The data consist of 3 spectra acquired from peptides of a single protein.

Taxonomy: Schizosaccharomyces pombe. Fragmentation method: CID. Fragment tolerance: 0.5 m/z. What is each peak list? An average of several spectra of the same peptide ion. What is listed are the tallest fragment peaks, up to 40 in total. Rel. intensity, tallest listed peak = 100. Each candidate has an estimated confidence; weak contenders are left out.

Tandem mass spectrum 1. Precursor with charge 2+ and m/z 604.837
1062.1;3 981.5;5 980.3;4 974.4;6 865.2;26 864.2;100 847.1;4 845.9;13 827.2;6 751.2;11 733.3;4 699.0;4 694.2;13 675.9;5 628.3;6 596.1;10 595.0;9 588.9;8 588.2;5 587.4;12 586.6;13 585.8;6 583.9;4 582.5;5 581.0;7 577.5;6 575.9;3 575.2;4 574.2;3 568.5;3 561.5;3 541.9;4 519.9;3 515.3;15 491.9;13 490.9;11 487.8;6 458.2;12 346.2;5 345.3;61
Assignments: y_3 +PTK at 345.3, y_4 +I at 458.2, y_5 +G at 515.3, y_6 +L at 628.3, y_9 +FQA at 974.4, y_9^2+ at 487.8, b_5 at 581.0, b_6 +L at 694.2, b_7 +G at 751.2, b_8 +I at 864.2, b_4-18 at 491.9, b_7-18 at 733.3, b_8 M+1 at 865.2
Candidates:
1) SFFQALGIPTK, probability 99%

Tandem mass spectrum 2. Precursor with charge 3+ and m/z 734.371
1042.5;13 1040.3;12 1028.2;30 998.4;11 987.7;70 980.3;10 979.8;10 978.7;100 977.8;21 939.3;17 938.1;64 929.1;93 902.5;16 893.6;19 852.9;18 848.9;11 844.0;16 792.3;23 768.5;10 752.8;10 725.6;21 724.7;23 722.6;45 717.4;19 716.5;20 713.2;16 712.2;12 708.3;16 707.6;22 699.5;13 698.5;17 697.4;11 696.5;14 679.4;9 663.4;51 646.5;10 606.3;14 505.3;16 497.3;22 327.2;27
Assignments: y_4 at 505.3, y_5 +T at 606.3, y_6 +G at 663.4, y_7 +E at 792.3, y_9 +TF at 1040.3, y_13^2+ at 752.8, y_15^2+ +SL at 852.9, y_16^2+ +V at 902.5, y_17^2+ +A at 938.1, y_18^2+ +V at 987.7, b_3 +NLV at 327.2, b_5 +AV at 497.3, b_8 +SLA at 768.5, b_10 +TE at 998.4, b_16^2+ at 848.9, b_18^2+ +EQ at 977.8, b_19^2+ +T at 1028.2, y_16-18^2+ at 893.6, y_17-18^2+ at 929.1, y_18-18^2+ at 978.7, b_7-18 at 679.4, b_13-18^2+ at 696.5
Candidates:
1) NLVAVSLATEYTFEGTEQTK, probability 99%

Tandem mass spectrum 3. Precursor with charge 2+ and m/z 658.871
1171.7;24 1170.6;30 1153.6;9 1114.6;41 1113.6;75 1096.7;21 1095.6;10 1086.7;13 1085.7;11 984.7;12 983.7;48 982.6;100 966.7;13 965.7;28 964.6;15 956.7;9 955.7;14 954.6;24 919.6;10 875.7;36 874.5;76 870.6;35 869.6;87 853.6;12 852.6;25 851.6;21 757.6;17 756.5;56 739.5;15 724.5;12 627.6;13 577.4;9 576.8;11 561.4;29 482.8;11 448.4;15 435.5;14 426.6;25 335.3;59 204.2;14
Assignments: y_2 +GK at 204.2, y_3 +M at 335.3, y_4 +I at 448.4, y_5 +L at 561.4, y_9 at 919.6, b_6 at 627.6, b_7 +E at 756.5, b_8 +L at 869.6, b_8^2+ at 435.5, b_9 +I at 982.6, b_10 +M at 1113.6, b_11 +G at 1170.6, b_7-17 at 739.5, b_8-18 at 851.6, b_8-17 at 852.6, b_9-18 at 964.6, b_9-17 at 965.7, b_10-18 at 1095.6, b_10-17 at 1096.7, b_11-17 at 1153.6, a_9 at 954.6, a_10 at 1085.7, b_7 M+1 at 757.6, b_8-17 M+1 at 853.6, b_8 M+1 at 870.6, b_9-17 M+1 at 966.7, b_9 M+1 at 983.7, b_10 M+1 at 1114.6, b_11 M+1 at 1171.7
Candidates:
1) QLRGTAELIMGK, probability 99%

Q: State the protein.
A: Large ribosomal subunit protein uL10 (rpp0, O74864).

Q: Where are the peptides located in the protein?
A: QLRGTAELIMGK (44-55), SFFQALGIPTK (134-144), NLVAVSLATEYTFEGTEQTK (245-264).

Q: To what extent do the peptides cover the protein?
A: Coverage 14% (43/312 residues).